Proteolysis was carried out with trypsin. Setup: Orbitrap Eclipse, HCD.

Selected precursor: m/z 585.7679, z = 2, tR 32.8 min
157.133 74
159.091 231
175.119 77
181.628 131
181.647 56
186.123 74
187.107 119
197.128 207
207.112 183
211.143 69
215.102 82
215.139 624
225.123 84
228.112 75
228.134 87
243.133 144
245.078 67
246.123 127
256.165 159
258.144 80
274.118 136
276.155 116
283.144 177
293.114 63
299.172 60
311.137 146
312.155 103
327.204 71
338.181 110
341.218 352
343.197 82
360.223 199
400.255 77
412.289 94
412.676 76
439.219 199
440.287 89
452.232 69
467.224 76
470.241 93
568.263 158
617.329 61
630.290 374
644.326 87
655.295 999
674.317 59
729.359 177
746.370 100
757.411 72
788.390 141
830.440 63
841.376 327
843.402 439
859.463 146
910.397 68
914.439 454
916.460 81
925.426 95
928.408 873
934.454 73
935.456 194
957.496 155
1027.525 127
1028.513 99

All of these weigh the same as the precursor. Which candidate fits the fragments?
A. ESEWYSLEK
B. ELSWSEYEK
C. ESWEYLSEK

The peptide is ELSWSEYEK (B). Matched b and y ion counts: 1 for A, 7 for B and 1 for C.

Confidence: 99%
Explained peaks:
mz,ion
276.155,y2
439.219,y3
568.263,y4
655.295,y5
841.376,y6
928.408,y7
243.133,b2
258.144,y2-H2O
412.676,y6-NH3 2+
910.397,y7-H2O
225.123,b2-H2O
312.155,b3-H2O
215.139,a2
159.091,imm W